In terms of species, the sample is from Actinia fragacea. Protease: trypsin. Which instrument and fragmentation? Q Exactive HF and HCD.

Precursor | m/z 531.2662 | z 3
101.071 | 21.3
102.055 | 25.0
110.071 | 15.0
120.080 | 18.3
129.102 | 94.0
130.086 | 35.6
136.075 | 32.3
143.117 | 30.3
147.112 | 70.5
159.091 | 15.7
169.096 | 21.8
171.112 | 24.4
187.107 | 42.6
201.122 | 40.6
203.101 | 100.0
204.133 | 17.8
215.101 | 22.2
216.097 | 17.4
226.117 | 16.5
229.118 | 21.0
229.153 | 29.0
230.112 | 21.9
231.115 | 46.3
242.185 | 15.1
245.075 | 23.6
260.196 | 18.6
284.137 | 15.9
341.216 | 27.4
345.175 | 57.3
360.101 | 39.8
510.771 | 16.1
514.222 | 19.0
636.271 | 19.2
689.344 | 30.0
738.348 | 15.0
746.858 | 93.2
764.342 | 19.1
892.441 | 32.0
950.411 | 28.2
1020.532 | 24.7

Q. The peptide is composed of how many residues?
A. Its length is 13 residues.

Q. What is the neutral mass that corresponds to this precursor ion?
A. The m/z less the proton mass (1.00728), all multiplied by 3, is 1590.777 Da.

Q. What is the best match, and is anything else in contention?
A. VDDEIKKDEEMIK - 0.99

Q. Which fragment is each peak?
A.
y(1): 147.112
y(2): 260.196
y(6): 764.342
y(7): 892.441
y(8): 1020.532
y(8)^2+: 510.771
y(11)^2+: 689.344
y(12)^2+: 746.858
b(2): 215.101
y(1)-H2O: 129.102
y(1)-NH3: 130.086
y(2)-H2O: 242.185
y(12)-NH3^2+: 738.348
a(2): 187.107
internal DDE: 360.101
E immonium: 102.055

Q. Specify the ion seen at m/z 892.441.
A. m/z 892.441: y(7), the last 7 residues (KDEEMIK), charge 1+.

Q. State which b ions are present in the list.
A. b2.